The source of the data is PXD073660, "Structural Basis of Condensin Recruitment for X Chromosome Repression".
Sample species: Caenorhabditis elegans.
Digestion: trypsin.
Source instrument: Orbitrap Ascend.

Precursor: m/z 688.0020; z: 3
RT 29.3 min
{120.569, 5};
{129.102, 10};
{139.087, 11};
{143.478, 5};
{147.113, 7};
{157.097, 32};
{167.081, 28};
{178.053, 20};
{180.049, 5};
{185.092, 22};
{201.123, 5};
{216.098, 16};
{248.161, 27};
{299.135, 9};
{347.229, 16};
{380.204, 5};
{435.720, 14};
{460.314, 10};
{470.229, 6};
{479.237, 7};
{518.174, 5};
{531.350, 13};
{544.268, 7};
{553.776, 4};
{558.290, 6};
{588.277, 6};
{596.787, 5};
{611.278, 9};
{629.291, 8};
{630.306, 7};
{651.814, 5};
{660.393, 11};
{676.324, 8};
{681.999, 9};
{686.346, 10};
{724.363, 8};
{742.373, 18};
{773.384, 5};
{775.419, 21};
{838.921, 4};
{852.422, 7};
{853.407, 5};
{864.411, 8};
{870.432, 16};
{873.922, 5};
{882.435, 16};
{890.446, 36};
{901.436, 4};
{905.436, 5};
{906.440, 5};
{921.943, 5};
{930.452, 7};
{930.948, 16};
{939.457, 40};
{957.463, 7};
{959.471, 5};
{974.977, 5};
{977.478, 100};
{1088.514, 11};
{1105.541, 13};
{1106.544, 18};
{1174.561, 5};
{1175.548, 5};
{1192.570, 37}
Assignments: 977.478 [y9], 939.457 [y17^2], 1192.570 [y11], 890.446 [y8], 157.097 [a2], 167.081 [b2-18], 248.161 [y2], 185.092 [b2], 775.419 [y7], 742.373 [b7], 1106.544 [y10 13C], 216.098 [internal QS], 870.432 [b8], 347.229 [y3], 882.435 [y16^2], 930.948 [y17-17^2], 435.720 [b8^2], 1105.541 [y10], 531.350 [y5], 660.393 [y6], 1088.514 [y10-17], 129.102 [y1-18], 460.314 [y4], 299.135 [b3], 681.999 [prec-18^3], 611.278 [b6-18], 724.363 [b7-18], 629.291 [b6], 852.422 [b8-18], 957.463 [b9], 544.268 [y10-18^2], 930.452 [y17-18^2], 147.113 [y1], 479.237 [b9^2], 470.229 [b9-18^2], 588.277 [y11-17^2], 201.123 [internal VT], 974.977 [y18^2], 873.922 [y16-17^2], 959.471 [y9-18], 1175.548 [y11-17], 596.787 [y11^2], 853.407 [b8-17], 1174.561 [y11-18], 651.814 [y12-18^2], 838.921 [y15^2]
Hits: {"(+42.01)-AANSKDIQSQSDDEALVTK": "65%"}
Precursor neutral mass: 2060.984 Da